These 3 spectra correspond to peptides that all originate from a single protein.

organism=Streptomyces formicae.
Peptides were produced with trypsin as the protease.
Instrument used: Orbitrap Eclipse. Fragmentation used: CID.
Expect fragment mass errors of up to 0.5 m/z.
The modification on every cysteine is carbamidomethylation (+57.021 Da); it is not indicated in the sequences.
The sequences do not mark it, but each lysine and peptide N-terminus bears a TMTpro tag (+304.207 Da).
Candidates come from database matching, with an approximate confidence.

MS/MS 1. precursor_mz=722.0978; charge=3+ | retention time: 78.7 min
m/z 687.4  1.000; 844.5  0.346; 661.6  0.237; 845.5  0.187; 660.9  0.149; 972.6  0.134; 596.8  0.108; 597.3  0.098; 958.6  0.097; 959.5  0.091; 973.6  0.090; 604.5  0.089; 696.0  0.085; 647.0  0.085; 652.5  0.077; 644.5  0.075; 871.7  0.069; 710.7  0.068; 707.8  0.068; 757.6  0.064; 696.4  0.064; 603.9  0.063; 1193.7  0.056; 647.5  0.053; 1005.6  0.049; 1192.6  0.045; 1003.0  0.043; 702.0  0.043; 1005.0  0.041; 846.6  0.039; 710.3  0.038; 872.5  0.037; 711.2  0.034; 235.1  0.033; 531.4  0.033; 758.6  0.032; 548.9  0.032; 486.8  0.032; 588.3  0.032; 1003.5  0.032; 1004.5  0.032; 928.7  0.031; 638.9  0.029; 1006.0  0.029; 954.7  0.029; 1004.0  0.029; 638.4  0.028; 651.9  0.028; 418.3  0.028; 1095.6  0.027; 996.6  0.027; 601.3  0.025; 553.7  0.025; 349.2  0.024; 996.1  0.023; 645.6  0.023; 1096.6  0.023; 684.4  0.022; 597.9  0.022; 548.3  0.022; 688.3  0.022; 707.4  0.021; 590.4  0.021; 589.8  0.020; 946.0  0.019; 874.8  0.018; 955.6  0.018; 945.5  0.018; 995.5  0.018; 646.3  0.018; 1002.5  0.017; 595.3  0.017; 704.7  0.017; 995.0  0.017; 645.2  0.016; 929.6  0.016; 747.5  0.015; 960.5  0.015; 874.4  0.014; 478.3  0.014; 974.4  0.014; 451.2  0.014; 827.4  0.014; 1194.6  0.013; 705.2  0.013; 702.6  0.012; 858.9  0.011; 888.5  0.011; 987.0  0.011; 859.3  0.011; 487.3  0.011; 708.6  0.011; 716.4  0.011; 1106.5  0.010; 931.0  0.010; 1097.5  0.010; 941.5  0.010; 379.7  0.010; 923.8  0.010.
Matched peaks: b1 at 418.3 | b2 at 531.4 | y10(2+) at 548.3 | y11(2+) at 596.8 | b8(2+) at 603.9 | b3 at 644.5 | y12(2+) at 647.5 | b9(2+) at 660.9 | b4 at 757.6 | b4 isotope at 758.6 | y8 at 844.5 | y8 isotope at 845.5 | b5 at 871.7 | b5 isotope at 872.5 | b6-H2O at 954.7 | b6-H2O isotope at 955.6 | y9 at 958.6 | b6 at 972.6 | b6 isotope at 973.6 | y10 at 1095.6 | y10 isotope at 1096.6 | y11 at 1192.6
Best candidate: LILLNTPHNPTGTVLTR (confidence 99%)

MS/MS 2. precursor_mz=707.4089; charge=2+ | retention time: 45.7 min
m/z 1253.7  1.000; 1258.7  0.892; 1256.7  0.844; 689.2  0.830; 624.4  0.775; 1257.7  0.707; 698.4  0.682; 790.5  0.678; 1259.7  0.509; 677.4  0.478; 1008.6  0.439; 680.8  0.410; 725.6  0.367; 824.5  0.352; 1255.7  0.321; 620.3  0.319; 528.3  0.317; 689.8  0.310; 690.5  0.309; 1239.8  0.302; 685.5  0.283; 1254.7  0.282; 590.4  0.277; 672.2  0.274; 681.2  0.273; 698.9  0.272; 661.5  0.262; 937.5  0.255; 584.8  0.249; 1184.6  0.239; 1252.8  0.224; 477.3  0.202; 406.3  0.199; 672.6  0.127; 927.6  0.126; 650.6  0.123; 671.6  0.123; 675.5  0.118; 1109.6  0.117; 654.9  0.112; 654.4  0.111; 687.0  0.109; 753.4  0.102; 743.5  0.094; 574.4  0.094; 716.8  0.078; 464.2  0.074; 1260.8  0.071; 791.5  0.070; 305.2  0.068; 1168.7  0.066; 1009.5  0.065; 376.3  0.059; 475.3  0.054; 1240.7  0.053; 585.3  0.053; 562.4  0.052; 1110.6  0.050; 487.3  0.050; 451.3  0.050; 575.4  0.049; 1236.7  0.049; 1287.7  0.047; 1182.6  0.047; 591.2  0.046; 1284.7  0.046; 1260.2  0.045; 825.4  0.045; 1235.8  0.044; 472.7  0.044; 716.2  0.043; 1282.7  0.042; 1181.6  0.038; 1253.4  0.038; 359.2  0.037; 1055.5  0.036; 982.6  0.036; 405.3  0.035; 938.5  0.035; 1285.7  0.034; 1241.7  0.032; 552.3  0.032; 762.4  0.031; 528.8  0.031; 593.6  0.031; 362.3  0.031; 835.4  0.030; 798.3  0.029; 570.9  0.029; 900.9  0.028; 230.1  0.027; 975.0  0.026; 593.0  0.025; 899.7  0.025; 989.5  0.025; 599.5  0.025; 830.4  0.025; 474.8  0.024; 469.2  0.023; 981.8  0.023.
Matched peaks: y3 at 359.2 | b1 at 406.3 | b2 at 477.3 | y4 at 487.3 | a3 at 562.4 | b8(2+) at 584.8 | b3 at 590.4 | y5 at 624.4 | b4 at 661.5 | precursor-H2O(2+) at 698.4 | y6 at 753.4 | b5 at 790.5 | b5 isotope at 791.5 | y7 at 824.5 | y7 isotope at 825.4 | b6 at 927.6 | y8 at 937.5 | y8 isotope at 938.5 | y9 at 1008.6 | y9 isotope at 1009.5 | b7 at 1055.5 | b8 at 1168.7 | b9 at 1239.8 | b9 isotope at 1240.7
Best candidate: TAIAEHQLAR (confidence 99%)

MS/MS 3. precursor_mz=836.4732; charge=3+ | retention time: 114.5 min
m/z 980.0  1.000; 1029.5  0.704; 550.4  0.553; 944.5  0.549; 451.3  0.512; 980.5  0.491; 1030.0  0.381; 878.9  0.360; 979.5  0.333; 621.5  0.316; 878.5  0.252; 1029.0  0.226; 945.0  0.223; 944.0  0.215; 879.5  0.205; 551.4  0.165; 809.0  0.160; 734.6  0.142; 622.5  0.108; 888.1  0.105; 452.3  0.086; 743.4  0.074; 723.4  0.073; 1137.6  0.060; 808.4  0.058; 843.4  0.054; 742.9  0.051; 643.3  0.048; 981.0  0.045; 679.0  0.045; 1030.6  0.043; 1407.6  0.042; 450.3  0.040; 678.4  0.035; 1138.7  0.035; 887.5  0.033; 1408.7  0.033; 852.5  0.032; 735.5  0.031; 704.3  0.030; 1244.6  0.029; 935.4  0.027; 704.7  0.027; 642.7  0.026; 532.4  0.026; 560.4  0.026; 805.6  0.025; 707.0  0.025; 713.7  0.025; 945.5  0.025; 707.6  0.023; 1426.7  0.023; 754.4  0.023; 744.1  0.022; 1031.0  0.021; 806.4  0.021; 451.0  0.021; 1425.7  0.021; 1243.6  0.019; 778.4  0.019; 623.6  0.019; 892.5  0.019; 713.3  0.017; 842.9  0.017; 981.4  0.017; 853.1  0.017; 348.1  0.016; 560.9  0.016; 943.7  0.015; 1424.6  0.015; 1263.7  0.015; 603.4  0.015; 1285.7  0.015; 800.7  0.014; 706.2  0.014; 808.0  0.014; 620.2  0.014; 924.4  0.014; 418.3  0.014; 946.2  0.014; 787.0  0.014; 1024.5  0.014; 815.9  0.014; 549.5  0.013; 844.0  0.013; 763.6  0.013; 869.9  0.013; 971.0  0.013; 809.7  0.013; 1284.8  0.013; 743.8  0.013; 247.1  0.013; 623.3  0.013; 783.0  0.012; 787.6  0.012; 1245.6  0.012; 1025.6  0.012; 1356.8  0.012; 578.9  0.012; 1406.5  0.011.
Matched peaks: y1 at 451.3 | y1 isotope at 452.3 | y2-H2O at 532.4 | y2 at 550.4 | y2 isotope at 551.4 | y3 at 621.5 | y3 isotope at 622.5 | b10(2+) at 678.4 | y4 at 734.6 | y4 isotope at 735.5 | y5 at 805.6 | b12(2+) at 808.4 | b14-H2O(2+) at 878.9 | b14(2+) at 887.5 | b15(2+) at 944.0 | b16(2+) at 980.0 | b17(2+) at 1029.5 | b8 at 1137.6 | b8 isotope at 1138.7 | b9 at 1284.8
Best candidate: LAEFGTTIFAEMSALAVK (confidence 99%)

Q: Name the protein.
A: Probable N-succinyldiaminopimelate aminotransferase DapC (KY5_4247c, A0A291QCT9).

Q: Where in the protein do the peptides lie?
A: LAEFGTTIFAEMSALAVK (16-33), TAIAEHQLAR (79-88), LILLNTPHNPTGTVLTR (173-189).

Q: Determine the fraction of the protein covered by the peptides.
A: 45 of the 396 residues, or 11%.